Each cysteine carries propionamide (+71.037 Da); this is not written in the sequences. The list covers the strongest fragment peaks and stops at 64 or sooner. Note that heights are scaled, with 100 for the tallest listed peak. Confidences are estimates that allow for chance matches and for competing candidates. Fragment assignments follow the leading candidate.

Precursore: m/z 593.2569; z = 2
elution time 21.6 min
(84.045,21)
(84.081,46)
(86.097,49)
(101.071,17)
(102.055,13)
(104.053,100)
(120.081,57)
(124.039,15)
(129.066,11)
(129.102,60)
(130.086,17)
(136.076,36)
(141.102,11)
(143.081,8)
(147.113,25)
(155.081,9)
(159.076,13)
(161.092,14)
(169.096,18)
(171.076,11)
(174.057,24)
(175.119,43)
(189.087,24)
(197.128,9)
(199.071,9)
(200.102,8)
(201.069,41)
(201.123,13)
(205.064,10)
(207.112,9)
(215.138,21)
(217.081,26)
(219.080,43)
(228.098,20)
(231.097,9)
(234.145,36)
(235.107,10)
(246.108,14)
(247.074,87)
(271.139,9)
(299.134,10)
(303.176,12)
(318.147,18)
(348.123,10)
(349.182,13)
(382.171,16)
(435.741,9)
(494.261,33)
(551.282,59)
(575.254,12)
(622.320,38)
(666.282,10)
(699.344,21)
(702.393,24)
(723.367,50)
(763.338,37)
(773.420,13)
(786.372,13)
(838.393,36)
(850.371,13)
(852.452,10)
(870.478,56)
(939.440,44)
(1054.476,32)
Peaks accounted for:
147.113  y1 +K
234.145  y2 +S
494.261  y4 +PY
551.282  y5 +G
622.320  y6 +A
723.367  y7 +T
838.393  y8 +D
939.440  y9 +T
1054.476  y10 +D
247.074  b2 +MD
348.123  b3 +T
129.102  y1-H2O
130.086  y1-NH3
219.080  a2
101.071  int AG-CO
129.066  int AG
155.081  int GP
189.087  int DT-CO
199.071  int DT-H2O
217.081  int DT
318.147  int GPY
84.081  Imm-K-NH3
104.053  Imm-M
136.076  Imm-Y
Assignment: MDTDTAGPYSK
Confidence: very strong
Other contenders: none found
Modified residues: none
Formula: C49H76N12O20S
Mass error: -2.3 ppm
Explained intensity: 54%
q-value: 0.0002
Protein match: Tr-type G domain-containing protein (PANT1444_LOCUS10410, A0A7S0ELL7)
Position in protein: 163-173
Precursor neutral mass: 1184.499 Da

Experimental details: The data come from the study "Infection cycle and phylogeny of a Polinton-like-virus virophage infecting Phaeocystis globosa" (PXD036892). Conditions of this sample: method: Q Exactive HF. Proteins were cut into peptides with trypsin. MS2 fragmentation method: HCD.